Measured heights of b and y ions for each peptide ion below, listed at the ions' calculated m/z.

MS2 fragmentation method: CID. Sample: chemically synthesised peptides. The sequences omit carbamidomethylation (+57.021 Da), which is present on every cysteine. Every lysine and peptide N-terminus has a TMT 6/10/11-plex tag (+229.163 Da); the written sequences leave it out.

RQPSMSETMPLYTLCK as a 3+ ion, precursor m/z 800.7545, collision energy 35
mz[1650.82]=2 (b12)
mz[1487.75]=5 (b11)
mz[1355.73]=4 (y9)
mz[1277.62]=41 (b9)
mz[1254.68]=4 (y8)
mz[1146.58]=10 (b8)
mz[1123.64]=88 (y7)
mz[1045.53]=6 (b7)
mz[1026.59]=14 (y6)
mz[1012.99]=30 (b15++)
mz[1008.00]=1 (y15++)
mz[943.97]=1 (y14++)
mz[932.98]=36 (b14++)
mz[916.49]=4 (b6)
mz[913.50]=60 (y5)
mz[895.44]=6 (y13++)
mz[876.44]=51 (b13++)
mz[851.92]=1 (y12++)
mz[829.46]=7 (b5)
mz[825.91]=65 (b12++)
mz[786.40]=11 (y11++)
mz[750.44]=100 (y4)
mz[744.38]=91 (b11++)
mz[698.41]=6 (b4)
mz[687.84]=42 (b10++)
mz[678.37]=4 (y9++)
mz[649.39]=51 (y3)
mz[639.31]=92 (b9++)
mz[627.84]=7 (y8++)
mz[611.38]=2 (b3)
mz[573.79]=63 (b8++)
mz[562.32]=26 (y7++)
mz[536.31]=78 (y2)
mz[523.27]=30 (b7++)
mz[514.33]=5 (b2)
mz[513.80]=2 (y6++)
mz[458.75]=6 (b6++)
mz[457.25]=7 (y5++)
mz[415.23]=3 (b5++)
mz[386.27]=3 (b1)
mz[376.28]=63 (y1)
mz[349.71]=1 (b4++)
mz[325.20]=1 (y3++)
mz[268.66]=1 (y2++)

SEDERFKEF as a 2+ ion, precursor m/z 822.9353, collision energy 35
mz[1328.67]=2 (y8)
mz[1199.63]=9 (y7)
mz[1084.60]=86 (y6)
mz[993.48]=2 (b6)
mz[955.56]=25 (y5)
mz[846.42]=7 (b5)
mz[799.46]=22 (y4)
mz[740.40]=59 (b8++)
mz[690.31]=20 (b4)
mz[675.87]=17 (b7++)
mz[664.84]=3 (y8++)
mz[652.39]=13 (y3)
mz[600.32]=13 (y7++)
mz[561.27]=100 (b3)
mz[542.80]=67 (y6++)
mz[478.28]=9 (y5++)
mz[446.24]=14 (b2)
mz[400.23]=1 (y4++)
mz[317.20]=5 (b1)

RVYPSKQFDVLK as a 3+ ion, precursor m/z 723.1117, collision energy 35
mz[1579.90]=1 (b9)
mz[1422.87]=3 (y8)
mz[978.58]=4 (y6)
mz[896.53]=9 (b11++)
mz[891.53]=22 (y11++)
mz[850.52]=9 (y5)
mz[842.00]=8 (y10++)
mz[839.99]=8 (b10++)
mz[832.49]=3 (b5)
mz[790.45]=100 (b9++)
mz[760.47]=13 (y9++)
mz[745.46]=1 (b4)
mz[732.94]=5 (b8++)
mz[711.94]=12 (y8++)
mz[703.46]=16 (y4)
mz[668.42]=3 (y7++)
mz[659.41]=16 (b7++)
mz[648.40]=6 (b3)
mz[595.38]=8 (b6++)
mz[588.43]=65 (y3)
mz[489.36]=13 (y2)
mz[485.34]=2 (b2)
mz[386.27]=7 (b1)
mz[376.28]=17 (y1)

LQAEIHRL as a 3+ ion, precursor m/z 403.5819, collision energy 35
mz[784.48]=8 (b5)
mz[738.43]=5 (y6)
mz[671.39]=65 (b4)
mz[667.39]=12 (y5)
mz[542.35]=49 (b3)
mz[539.32]=25 (b7++)
mz[538.35]=66 (y4)
mz[471.31]=45 (b2)
mz[461.27]=6 (b6++)
mz[425.26]=100 (y3)
mz[369.72]=9 (y6++)
mz[343.25]=11 (b1)
mz[334.20]=5 (y5++)
mz[288.20]=17 (y2)
mz[269.68]=58 (y4++)
mz[213.13]=24 (y3++)

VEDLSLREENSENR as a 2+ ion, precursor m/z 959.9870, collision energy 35
mz[1744.86]=10 (b13)
mz[1630.81]=27 (b12)
mz[1590.74]=1 (y13)
mz[1501.77]=3 (b11)
mz[1461.69]=6 (y12)
mz[1414.74]=4 (b10)
mz[1346.67]=39 (y11)
mz[1300.69]=23 (b9)
mz[1233.58]=3 (y10)
mz[1171.65]=15 (b8)
mz[1146.55]=3 (y9)
mz[1042.61]=12 (b7)
mz[1033.47]=2 (y8)
mz[886.51]=8 (b6)
mz[877.36]=17 (y7)
mz[872.93]=50 (b13++)
mz[815.91]=12 (b12++)
mz[795.87]=3 (y13++)
mz[773.42]=9 (b5)
mz[751.39]=3 (b11++)
mz[748.32]=20 (y6)
mz[731.35]=36 (y12++)
mz[707.87]=3 (b10++)
mz[686.39]=9 (b4)
mz[673.84]=88 (y11++)
mz[650.85]=4 (b9++)
mz[619.28]=25 (y5)
mz[617.29]=1 (y10++)
mz[586.33]=3 (b8++)
mz[573.78]=17 (y9++)
mz[573.31]=100 (b3)
mz[521.81]=1 (b7++)
mz[505.24]=5 (y4)
mz[458.28]=18 (b2)
mz[418.20]=1 (y3)
mz[329.24]=6 (b1)
mz[289.16]=14 (y2)